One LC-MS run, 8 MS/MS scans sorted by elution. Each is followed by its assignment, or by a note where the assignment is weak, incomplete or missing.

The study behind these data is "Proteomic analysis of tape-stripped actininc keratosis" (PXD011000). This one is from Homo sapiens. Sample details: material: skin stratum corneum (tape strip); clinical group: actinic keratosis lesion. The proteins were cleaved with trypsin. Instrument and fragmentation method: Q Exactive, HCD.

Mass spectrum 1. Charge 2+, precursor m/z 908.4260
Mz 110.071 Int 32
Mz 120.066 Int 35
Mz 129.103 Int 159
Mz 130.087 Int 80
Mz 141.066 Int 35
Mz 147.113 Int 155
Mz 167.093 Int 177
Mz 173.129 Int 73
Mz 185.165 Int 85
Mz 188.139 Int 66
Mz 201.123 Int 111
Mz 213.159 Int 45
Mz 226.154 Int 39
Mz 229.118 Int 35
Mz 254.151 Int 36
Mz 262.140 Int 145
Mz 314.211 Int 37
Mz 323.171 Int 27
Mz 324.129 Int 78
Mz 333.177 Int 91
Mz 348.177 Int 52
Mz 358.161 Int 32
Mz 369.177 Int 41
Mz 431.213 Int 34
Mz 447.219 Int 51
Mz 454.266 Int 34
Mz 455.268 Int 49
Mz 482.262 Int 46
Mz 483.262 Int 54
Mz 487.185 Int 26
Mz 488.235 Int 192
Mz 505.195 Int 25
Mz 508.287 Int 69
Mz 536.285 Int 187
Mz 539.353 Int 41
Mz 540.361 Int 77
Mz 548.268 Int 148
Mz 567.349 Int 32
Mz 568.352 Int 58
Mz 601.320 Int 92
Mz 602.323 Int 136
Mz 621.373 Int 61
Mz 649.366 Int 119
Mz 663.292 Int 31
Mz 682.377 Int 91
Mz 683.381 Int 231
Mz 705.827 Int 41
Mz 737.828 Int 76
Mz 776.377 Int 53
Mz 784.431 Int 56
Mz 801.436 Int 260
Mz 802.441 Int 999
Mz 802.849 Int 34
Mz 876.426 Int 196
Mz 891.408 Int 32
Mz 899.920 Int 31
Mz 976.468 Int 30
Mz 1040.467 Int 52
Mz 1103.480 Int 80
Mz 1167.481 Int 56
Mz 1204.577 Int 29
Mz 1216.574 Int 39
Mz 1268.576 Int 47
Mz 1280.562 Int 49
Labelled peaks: 110.07: immonium H, 129.10: y_1-H2O, 130.09: y_1-NH3, 147.11: y_1, 185.17: a_2, 213.16: b_2, 262.14: y_2, 314.21: a_3, 333.18: y_3, 358.16: int EDL, 447.22: y_4, 505.20: int IM[Oxidation]ED, 508.29: a_4, 536.29: b_4, 548.27: y_5, 621.37: a_5, 649.37: b_5, 663.29: y_6, 705.83: y_12-CH4SO^2+, 737.83: y_12^2+, 776.38: y_7, 876.43: p-CH4SO^2+, 891.41: y_8, 899.92: p-NH3^2+, 976.47: b_8-CH4SO, 1040.47: b_8, 1103.48: y_10-CH4SO, 1167.48: y_10, 1204.58: b_10-CH4SO, 1216.57: y_11-CH4SO, 1268.58: b_10, 1280.56: y_11
Possible peptides:
* VIEH[Carbamidomethyl]IM[Oxidation]EDLDTNADK (likely, 70%)

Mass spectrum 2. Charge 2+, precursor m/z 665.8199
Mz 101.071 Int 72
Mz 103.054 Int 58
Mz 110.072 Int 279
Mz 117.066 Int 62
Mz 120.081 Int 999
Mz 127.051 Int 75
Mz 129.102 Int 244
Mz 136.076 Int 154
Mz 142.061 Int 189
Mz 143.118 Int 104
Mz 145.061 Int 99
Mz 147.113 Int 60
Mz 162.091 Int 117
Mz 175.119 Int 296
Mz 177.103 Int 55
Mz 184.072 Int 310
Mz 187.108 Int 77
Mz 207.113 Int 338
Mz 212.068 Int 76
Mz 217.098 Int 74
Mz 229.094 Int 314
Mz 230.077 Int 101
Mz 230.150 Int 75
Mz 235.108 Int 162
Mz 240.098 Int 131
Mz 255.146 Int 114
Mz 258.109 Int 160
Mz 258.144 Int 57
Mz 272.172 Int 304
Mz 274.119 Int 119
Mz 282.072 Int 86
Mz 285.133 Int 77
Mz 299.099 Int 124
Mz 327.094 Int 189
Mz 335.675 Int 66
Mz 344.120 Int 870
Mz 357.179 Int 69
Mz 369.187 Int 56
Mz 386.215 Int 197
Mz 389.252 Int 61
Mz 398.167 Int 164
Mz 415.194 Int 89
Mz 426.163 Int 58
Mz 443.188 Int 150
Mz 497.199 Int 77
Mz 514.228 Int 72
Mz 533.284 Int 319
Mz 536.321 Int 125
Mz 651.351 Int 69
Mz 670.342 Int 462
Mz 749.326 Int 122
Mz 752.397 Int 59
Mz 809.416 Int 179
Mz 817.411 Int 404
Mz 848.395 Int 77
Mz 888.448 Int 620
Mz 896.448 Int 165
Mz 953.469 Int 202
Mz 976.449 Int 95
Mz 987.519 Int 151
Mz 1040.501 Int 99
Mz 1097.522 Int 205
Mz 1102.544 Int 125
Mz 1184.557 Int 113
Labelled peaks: 110.07: immonium H, 120.08: immonium F, 175.12: y_1, 212.07: b_2-NH3, 229.09: b_2, 230.08: int ND, 255.15: y_2-NH3, 272.17: y_2, 285.13: int FH, 327.09: b_3-NH3, 335.68: y_5^2+, 344.12: b_3, 369.19: y_3-NH3, 386.22: y_3, 415.19: a_4, 426.16: b_4-NH3, 443.19: b_4, 497.20: b_5-NH3, 514.23: b_5, 533.28: y_4, 670.34: y_5, 817.41: y_6, 888.45: y_7, 987.52: y_8, 1102.54: y_9
Possible peptides:
* [Carbamidomethyl]-GNDVAFHFNPR (likely, 65%)

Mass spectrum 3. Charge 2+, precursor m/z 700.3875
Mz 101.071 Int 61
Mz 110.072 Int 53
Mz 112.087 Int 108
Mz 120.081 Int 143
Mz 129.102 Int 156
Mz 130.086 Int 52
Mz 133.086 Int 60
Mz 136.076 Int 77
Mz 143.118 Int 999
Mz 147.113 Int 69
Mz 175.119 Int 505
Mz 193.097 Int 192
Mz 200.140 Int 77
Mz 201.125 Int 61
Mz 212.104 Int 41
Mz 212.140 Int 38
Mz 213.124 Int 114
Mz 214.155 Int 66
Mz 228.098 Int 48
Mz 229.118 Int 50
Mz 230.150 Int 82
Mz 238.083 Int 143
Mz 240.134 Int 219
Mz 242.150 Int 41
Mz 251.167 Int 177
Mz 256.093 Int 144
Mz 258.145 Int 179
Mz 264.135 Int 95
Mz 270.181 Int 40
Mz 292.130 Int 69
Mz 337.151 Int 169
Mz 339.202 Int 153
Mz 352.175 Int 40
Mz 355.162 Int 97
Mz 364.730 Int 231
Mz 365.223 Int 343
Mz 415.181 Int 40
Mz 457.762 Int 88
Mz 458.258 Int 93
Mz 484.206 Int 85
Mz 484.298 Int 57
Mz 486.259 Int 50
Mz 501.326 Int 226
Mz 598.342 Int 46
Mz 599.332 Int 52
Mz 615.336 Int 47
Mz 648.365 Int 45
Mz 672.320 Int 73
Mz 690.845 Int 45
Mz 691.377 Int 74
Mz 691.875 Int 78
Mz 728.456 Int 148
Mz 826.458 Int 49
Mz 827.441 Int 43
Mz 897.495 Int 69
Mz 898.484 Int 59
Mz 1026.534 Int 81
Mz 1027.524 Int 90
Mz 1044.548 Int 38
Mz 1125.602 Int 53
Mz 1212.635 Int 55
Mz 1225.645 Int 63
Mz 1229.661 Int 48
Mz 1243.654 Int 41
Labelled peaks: 112.09: immonium R-NH3, 143.12: a_1, 175.12: y_1, 201.13: int VE-CO, 229.12: int VE, 230.15: a_2, 240.13: b_2-H2O, 258.15: b_2, 339.20: b_3-H2O, 364.73: y_6^2+, 415.18: int VEAD, 457.76: y_8^2+, 458.26: a_4, 484.30: y_4-NH3, 486.26: b_4, 501.33: y_4, 598.34: y_5-NH3, 615.34: y_11^2+, 672.32: b_6, 691.38: p-H2O^2+, 691.88: p-NH3^2+, 728.46: y_6, 826.46: y_7-NH3, 897.50: y_8-NH3, 1026.53: y_9-NH3, 1125.60: y_10-NH3, 1212.64: y_11-NH3, 1225.65: b_11, 1229.66: y_11
Possible peptides:
* [Carbamidomethyl]-LSVEADINGLRR (very likely, 90%)
Modified residues: carbamidomethylation on the N-terminus | Backbone bonds with an ion: 6 of 11 | From protein: Keratin, type I cytoskeletal 17 (KRT17, Q04695) | Organism: Homo sapiens | Residues whose order the peaks leave open: V3-E4, A5-D6, I7-N8, G9-R11

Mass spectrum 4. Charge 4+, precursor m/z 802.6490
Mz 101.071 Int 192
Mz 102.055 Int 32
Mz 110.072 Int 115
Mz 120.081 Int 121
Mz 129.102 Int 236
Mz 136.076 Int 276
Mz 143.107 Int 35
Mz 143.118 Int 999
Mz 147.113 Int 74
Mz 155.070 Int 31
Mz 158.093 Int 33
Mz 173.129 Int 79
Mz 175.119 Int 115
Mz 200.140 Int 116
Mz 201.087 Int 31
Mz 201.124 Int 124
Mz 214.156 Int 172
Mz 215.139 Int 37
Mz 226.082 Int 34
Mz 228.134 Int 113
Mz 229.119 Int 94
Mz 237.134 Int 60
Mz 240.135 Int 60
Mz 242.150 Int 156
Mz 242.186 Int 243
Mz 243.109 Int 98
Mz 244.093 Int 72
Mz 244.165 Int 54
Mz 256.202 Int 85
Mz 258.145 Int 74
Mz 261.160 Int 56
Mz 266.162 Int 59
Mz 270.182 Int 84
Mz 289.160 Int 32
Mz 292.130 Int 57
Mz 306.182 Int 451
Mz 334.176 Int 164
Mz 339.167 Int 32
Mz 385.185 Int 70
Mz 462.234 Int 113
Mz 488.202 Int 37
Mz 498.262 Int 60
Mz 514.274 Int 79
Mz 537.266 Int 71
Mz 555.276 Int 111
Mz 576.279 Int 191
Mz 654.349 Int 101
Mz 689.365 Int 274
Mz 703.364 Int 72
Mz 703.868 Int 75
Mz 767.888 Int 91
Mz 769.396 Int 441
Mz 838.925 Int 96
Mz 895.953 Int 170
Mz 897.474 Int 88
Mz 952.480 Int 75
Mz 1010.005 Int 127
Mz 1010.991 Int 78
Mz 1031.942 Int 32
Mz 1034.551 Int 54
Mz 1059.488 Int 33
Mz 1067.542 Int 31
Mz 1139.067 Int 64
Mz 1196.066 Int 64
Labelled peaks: 101.07: immonium Q, 102.06: immonium E, 110.07: immonium H, 136.08: immonium Y, 143.12: a_1, 158.09: y_1-NH3, 173.13: int SL-CO, 175.12: y_1, 200.14: int NI-CO, 201.09: int AE, 201.12: int SL, 214.16: int IQ-CO, 228.13: int NI, 229.12: int LD, 240.14: int GSL-H2O, 242.15: int IQ, 243.11: int QN, 244.09: int QD, 258.15: int GSL, 266.16: int HK, 289.16: y_3, 292.13: int YQ, 306.18: a_2, 334.18: b_2, 462.23: b_3, 514.27: y_5, 576.28: b_4, 689.37: b_5, 703.36: y_14^2+, 703.87: y_14^2+ M+1, 767.89: y_15^2+, 769.40: y_8, 838.93: y_17^2+, 895.95: y_18^2+, 952.48: y_19^2+, 1010.01: y_20^2+, 1034.55: y_10, 1059.49: b_9-NH3, 1196.07: y_24^2+
Possible peptides:
* [Carbamidomethyl]-IYQNIQDGSLDLNAAESGVQHKPSAPQGGR (likely, 70%)

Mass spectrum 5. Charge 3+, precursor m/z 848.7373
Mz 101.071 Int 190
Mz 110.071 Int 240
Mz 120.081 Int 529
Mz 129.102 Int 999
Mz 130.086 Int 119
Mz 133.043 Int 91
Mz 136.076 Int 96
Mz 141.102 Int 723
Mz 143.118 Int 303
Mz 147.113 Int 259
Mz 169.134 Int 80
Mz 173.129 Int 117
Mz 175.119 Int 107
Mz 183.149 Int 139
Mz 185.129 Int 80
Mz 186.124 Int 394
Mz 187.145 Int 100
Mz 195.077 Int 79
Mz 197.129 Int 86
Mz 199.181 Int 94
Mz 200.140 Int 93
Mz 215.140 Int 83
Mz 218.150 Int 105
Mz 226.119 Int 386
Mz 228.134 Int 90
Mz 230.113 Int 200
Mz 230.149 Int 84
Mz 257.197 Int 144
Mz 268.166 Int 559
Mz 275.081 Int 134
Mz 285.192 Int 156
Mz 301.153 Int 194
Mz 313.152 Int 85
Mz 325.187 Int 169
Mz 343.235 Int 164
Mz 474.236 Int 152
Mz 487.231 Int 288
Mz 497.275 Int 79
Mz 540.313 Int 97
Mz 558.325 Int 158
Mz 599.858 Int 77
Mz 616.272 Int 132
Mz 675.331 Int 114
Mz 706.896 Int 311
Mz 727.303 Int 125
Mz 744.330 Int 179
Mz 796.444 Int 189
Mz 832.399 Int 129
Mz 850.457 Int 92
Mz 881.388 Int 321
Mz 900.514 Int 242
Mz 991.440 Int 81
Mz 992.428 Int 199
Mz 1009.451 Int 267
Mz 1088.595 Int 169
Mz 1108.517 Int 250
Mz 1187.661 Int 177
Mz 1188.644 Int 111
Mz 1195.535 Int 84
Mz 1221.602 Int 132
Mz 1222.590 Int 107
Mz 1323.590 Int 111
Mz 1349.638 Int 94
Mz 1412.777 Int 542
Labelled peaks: 101.07: immonium Q, 110.07: immonium H, 120.08: immonium F, 129.10: y_1-H2O, 130.09: y_1-NH3, 133.04: immonium C(cam), 147.11: y_1, 186.12: y_2-H2O, 230.15: b_2, 301.15: y_3, 487.23: y_4, 540.31: b_5-H2O, 558.33: b_5, 616.27: y_5, 675.33: y_12^2+, 727.30: y_6-NH3, 744.33: y_6, 832.40: b_7, 881.39: y_7, 991.44: y_8-H2O, 992.43: y_8-NH3, 1009.45: y_8, 1108.52: y_9, 1195.54: b_10, 1221.60: y_10, 1323.59: b_12
Possible peptides:
* KTQTVC[Carbamidomethyl]NFTDGALVQHQEWD[Dehydrated]GK (toss-up, 50%)

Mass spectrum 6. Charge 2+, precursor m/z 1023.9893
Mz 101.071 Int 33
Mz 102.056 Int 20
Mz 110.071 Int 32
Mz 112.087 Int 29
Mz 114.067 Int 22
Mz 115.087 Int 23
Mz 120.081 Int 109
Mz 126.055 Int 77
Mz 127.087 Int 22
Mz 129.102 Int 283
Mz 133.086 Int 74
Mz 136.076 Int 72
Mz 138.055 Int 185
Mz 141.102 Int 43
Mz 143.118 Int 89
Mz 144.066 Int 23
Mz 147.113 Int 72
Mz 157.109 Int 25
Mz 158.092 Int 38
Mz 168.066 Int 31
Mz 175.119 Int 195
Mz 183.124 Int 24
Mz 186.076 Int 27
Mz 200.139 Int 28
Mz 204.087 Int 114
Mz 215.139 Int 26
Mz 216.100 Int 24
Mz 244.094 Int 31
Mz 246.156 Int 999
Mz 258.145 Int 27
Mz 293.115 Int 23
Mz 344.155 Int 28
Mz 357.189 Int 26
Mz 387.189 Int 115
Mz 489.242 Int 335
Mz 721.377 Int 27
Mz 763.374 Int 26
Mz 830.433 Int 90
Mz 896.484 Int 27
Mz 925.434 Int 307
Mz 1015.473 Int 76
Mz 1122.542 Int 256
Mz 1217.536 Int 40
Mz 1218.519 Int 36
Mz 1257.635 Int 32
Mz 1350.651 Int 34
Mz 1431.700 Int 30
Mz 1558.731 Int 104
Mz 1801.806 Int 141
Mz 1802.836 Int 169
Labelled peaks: 101.07: immonium Q, 102.06: immonium E, 112.09: immonium R-NH3, 136.08: immonium Y, 157.11: y_1-H2O, 158.09: y_1-NH3, 175.12: y_1, 244.09: int DQ, 246.16: y_2, 293.12: int YE, 344.16: y_3-NH3, 357.19: b_3, 489.24: y_4, 830.43: y_7, 925.43: b_9, 1015.47: p-NH3^2+, 1122.54: y_9, 1217.54: b_11, 1350.65: y_11, 1431.70: y_12-H2O, 1558.73: b_14, 1801.81: b_16
Possible peptides:
* RAED[Dehydrated]GSVIDYELIDQDAR (long shot, 20%)
* RAEDGS[Dehydrated]VIDYELIDQDAR (long shot, 10%)
* RAEDGSVID[Dehydrated]YELIDQDAR (long shot, 5%)
The doubt is over which residue is modified.

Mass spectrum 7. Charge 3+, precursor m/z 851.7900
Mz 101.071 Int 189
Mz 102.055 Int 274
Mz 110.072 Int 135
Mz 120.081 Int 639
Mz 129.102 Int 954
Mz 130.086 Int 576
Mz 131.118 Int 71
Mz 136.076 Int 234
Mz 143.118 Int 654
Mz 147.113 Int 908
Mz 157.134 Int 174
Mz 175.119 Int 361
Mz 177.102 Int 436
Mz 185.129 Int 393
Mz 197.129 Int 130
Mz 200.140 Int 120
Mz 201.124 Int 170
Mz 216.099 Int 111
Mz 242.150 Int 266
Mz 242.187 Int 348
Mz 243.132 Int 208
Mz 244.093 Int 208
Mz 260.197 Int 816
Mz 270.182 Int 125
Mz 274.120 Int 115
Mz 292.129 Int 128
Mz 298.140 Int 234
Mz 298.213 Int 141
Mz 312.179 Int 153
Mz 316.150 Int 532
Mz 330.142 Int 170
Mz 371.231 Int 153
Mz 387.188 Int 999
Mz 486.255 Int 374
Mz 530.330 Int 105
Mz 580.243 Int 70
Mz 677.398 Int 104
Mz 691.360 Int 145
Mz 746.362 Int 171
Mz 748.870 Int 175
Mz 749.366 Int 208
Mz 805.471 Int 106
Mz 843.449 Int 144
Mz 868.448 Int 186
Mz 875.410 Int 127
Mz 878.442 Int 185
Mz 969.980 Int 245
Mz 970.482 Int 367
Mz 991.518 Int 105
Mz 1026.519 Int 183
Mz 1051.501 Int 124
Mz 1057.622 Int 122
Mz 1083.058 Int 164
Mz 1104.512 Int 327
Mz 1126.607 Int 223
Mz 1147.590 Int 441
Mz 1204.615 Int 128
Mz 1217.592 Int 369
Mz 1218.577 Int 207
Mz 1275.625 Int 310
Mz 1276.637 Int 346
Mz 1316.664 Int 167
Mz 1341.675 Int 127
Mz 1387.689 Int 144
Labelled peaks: 102.06: immonium E, 129.10: y_1-H2O, 130.09: y_1-NH3, 143.12: a_1, 147.11: y_1, 216.10: int GTG, 242.15: int AGL, 242.19: a_2, 260.20: y_2, 270.18: b_2, 371.23: y_3-H2O, 691.36: b_11^2+, 748.87: b_12^2+, 749.37: b_12^2+ M+1, 843.45: y_16^2+, 868.45: b_7, 969.98: b_18^2+, 970.48: b_18^2+ M+1, 1026.52: b_19^2+, 1057.62: y_11, 1083.06: b_20^2+, 1147.59: b_21^2+
Possible peptides:
* [Carbamidomethyl]-IVSRPEELREDDVGTGAGLLEIK (long shot, 30%)

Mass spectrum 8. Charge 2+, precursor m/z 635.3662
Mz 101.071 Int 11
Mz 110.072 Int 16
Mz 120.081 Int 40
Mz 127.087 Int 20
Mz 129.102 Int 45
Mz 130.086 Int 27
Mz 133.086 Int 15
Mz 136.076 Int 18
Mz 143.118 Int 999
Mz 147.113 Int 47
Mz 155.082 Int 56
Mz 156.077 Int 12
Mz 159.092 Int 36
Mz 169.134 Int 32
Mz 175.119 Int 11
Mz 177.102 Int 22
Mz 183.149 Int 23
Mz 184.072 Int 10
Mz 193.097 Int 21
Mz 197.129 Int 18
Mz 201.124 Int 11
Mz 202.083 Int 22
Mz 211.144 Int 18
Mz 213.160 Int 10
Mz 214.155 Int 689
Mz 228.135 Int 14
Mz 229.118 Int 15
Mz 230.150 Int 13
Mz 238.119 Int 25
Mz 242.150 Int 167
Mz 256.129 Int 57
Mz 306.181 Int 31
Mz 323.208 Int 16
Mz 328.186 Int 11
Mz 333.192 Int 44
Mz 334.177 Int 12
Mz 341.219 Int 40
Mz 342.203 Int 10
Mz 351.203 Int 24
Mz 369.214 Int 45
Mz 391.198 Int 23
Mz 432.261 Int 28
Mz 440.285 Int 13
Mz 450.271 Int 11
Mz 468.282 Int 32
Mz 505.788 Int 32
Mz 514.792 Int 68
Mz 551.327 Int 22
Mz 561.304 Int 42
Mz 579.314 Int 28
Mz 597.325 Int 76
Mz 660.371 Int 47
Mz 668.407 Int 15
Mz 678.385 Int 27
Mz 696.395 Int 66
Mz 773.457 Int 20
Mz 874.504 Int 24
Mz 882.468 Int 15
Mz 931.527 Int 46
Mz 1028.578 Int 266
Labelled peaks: 127.09: int PG-CO, 129.10: y_1-H2O, 130.09: y_1-NH3, 143.12: a_1, 147.11: y_1, 155.08: int PG, 159.09: immonium W, 201.12: int VE-CO, 213.16: int IV, 214.16: a_2, 229.12: int VE, 238.12: int PGT-H2O, 242.15: b_2, 256.13: int PGT, 328.19: int VEV, 333.19: y_2, 342.20: int IVE, 369.21: int PGTI, 432.26: y_3, 468.28: int PGTIV, 505.79: y_9-H2O^2+, 514.79: y_9^2+, 561.30: y_4, 597.33: int PGTIVE, 660.37: y_5, 773.46: y_6, 874.50: y_7, 931.53: y_8, 1028.58: y_9
Possible peptides:
* [Carbamidomethyl]-LAPGTIVEVWK (likely, 70%)